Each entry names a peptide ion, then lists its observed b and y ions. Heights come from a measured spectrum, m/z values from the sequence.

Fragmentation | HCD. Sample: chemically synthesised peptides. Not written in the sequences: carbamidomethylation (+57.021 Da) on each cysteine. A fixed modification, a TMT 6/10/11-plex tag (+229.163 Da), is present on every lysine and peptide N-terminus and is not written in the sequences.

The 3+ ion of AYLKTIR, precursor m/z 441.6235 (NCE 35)
• 175.1190|100.0 <y1>
• 288.2030|7.0 <y2>
• 301.2073|20.0 <b1>
• 373.7579|2.0 <y4++>
• 389.2507|9.0 <y3>
• 430.3000|4.0 <y5++>
• 464.2707|33.0 <b2>
• 467.8099|70.0 <b4++>
• 511.8316|22.0 <y6++>
• 518.3338|77.0 <b5++>
• 574.8758|31.0 <b6++>
• 577.3547|12.0 <b3>
• 746.5086|2.0 <y4>
• 859.5927|2.0 <y5>
• 1022.6560|3.0 <y6>

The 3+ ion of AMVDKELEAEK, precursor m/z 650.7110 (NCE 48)
• 301.2073|100.0 <b1>
• 376.2757|39.0 <y1>
• 432.2478|60.0 <b2>
• 502.3042|4.0 <b5++>
• 505.3183|12.0 <y2>
• 531.3162|16.0 <b3>
• 566.8254|8.0 <b6++>
• 576.3555|15.0 <y3>
• 623.3675|2.0 <b7++>
• 646.3431|41.0 <b4>
• 652.8950|2.0 <y7++>
• 687.8888|3.0 <b8++>
• 705.3980|8.0 <y4>
• 818.4821|7.0 <y5>
• 947.5247|6.0 <y6>
• 1132.6437|1.0 <b6>

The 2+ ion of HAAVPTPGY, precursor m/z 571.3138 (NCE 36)
• 182.0812|4.0 <y1>
• 239.1026|7.0 <y2>
• 304.6895|3.0 <b4++>
• 336.1554|70.0 <y3>
• 367.2291|16.0 <b1>
• 437.2031|2.0 <y4>
• 438.2662|25.0 <b2>
• 509.3033|82.0 <b3>
• 534.2559|1.0 <y5>
• 608.3718|100.0 <b4>
• 705.4245|5.0 <b5>
• 806.4722|16.0 <b6>

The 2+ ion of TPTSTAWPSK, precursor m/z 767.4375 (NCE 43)
• 331.2179|51.0 <b1>
• 376.2757|33.0 <y1>
• 463.3078|9.0 <y2>
• 529.3184|6.0 <b3>
• 560.3605|100.0 <y3>
• 616.3503|11.0 <b4>
• 717.3980|21.0 <b5>
• 746.4398|18.0 <y4>
• 788.4351|19.0 <b6>
• 817.4769|4.0 <y5>
• 918.5247|2.0 <y6>
• 974.5145|4.0 <b7>
• 1203.6571|3.0 <y9>

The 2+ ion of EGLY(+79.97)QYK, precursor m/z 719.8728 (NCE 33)
• 359.2128|100.0 <b1>
• 376.2757|59.0 <y1>
• 416.2343|31.0 <b2>
• 529.3184|32.0 <b3>
• 539.3391|34.0 <y2>
• 667.3976|21.0 <y3>
• 772.3480|17.0 <b4>
• 900.4066|17.0 <b5>
• 910.4273|14.0 <y4>
• 1023.5114|11.0 <y5>
• 1063.4698|18.0 <b6>
• 1080.5328|51.0 <y6>

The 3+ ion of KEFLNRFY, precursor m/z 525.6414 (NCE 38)
• 182.0812|28.0 <y1>
• 294.2177|26.7 <b1++>
• 329.1496|18.7 <y2>
• 358.7390|81.3 <b2++>
• 432.2732|100.0 <b3++>
• 485.2507|8.0 <y3>
• 488.8152|74.7 <b4++>
• 545.8367|100.0 <b5++>
• 599.2936|12.0 <y4>
• 712.3777|18.7 <y5>
• 859.4461|30.7 <y6>
• 988.4887|25.3 <y7>

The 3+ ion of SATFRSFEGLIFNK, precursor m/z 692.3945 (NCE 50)
• 317.2022|53.0 <b1>
• 376.2757|58.0 <y1>
• 388.2393|58.0 <b2>
• 396.7319|11.0 <b5++>
• 440.2479|4.0 <b6++>
• 489.2870|100.0 <b3>
• 490.3187|44.0 <y2>
• 513.7822|2.0 <b7++>
• 578.3034|14.0 <b8++>
• 606.8141|21.0 <b9++>
• 636.3555|41.0 <b4>
• 637.3871|50.0 <y3>
• 663.3562|7.0 <b10++>
• 792.4565|6.0 <b5>
• 879.4886|3.0 <b6>
• 1155.5996|7.0 <b8>
• 1212.6211|11.0 <b9>
• 1325.7051|3.0 <b10>

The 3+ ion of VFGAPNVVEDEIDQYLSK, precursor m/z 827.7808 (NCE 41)
• 329.2386|14.0 <b1>
• 376.2757|34.0 <y1>
• 463.3078|62.0 <y2>
• 476.3070|10.0 <b2>
• 533.3285|23.0 <b3>
• 576.3918|54.0 <y3>
• 604.3656|100.0 <b4>
• 701.4184|2.0 <b5>
• 739.4551|21.0 <y4>
• 815.4613|83.0 <b6>
• 867.5137|8.0 <y5>
• 914.5297|39.0 <b7>
• 982.5406|12.0 <y6>
• 1013.5981|12.0 <b8>
• 1095.6248|3.0 <y7>
• 1142.6407|4.0 <b9>
• 1257.6677|5.0 <b10>
• 1386.7102|4.0 <b11>